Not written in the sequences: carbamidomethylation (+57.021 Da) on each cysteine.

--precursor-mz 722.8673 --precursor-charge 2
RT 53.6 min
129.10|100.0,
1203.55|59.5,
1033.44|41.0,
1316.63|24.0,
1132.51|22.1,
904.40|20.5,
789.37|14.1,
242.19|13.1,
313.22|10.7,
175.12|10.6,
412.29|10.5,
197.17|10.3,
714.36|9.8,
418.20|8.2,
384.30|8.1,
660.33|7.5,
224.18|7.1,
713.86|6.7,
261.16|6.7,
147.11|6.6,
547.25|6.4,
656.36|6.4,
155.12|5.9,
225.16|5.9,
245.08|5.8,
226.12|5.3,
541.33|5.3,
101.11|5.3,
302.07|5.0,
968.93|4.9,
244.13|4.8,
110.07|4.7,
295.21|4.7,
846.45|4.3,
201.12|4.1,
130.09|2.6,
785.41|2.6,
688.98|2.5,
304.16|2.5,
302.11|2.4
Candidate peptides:
- KLAVEDEIENER (confidence 0.99)
Elemental formula: C60H101N17O24 | Calculated mass: 1443.7205 Da | Precursor mass error: -0.3 ppm | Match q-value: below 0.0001 | Measured neutral mass: 1443.720 Da | Order taken from the database: none
Assignments:
101.11,a1
175.12,y1
224.18,b2-H2O
225.16,b2-NH3
242.19,b2
245.08,int ED
295.21,b3-H2O
304.16,y2
313.22,b3
384.30,a4
412.29,b4
418.20,y3
541.33,b5
547.25,y4
656.36,b6
660.33,y5
713.86,p-H2O(2+)
714.36,p-H2O(2+) 13C
785.41,b7
789.37,y6
904.40,y7
1033.44,y8
1132.51,y9
1203.55,y10
1316.63,y11

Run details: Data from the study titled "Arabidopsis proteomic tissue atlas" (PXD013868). This one is from Arabidopsis thaliana. The proteins had been digested by trypsin. For these measurements the instrument was Q Exactive HF and fragmentation was done by HCD.